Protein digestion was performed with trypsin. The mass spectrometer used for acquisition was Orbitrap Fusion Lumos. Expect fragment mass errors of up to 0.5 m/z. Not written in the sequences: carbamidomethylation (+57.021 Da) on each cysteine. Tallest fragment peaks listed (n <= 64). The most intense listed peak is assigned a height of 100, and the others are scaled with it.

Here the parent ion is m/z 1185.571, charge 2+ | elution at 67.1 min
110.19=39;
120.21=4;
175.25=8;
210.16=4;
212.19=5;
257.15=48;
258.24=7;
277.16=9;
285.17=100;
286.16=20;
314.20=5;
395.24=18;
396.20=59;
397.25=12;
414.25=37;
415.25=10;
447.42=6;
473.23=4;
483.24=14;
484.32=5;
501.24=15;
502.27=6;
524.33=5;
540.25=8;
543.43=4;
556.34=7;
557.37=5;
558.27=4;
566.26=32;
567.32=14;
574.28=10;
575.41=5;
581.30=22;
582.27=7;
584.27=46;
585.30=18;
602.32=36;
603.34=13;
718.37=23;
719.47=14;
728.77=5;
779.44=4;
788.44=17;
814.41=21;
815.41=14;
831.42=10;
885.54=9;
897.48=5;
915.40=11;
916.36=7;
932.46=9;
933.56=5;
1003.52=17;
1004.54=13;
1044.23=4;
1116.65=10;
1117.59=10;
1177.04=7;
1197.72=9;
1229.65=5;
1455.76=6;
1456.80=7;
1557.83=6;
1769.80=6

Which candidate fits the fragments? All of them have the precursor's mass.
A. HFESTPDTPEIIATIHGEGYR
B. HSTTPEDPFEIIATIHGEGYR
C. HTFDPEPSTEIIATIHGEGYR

A, which is HFESTPDTPEIIATIHGEGYR.

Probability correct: 99%
Explained peaks: y1+ at 175.25, y3+ at 395.24, y4+ at 524.33, y5+ at 581.30, y6+ at 718.37, y7+ at 831.42, y8+ at 932.46, y9+ at 1003.52, y10+ at 1116.65, y11+ at 1229.65, y13+ at 1455.76, b2+ at 285.17, b3+ at 414.25, b4+ at 501.24, b5+ at 602.32, b7+ at 814.41, b8+ at 915.40, b3-H2O+ at 396.20, b4-H2O+ at 483.24, b5-H2O+ at 584.27, b8-H2O+ at 897.48, a2+ at 257.15, a4+ at 473.23, a5+ at 574.28, F immonium at 120.21, b3-H2O+ M+1 at 397.25, b3+ M+1 at 415.25, b4-H2O+ M+1 at 484.32, b4+ M+1 at 502.27, y5+ M+1 at 582.27, b5-H2O+ M+1 at 585.30, b5+ M+1 at 603.34, y6+ M+1 at 719.47, b7+ M+1 at 815.41, b8+ M+1 at 916.36, y8+ M+1 at 933.56, y9+ M+1 at 1004.54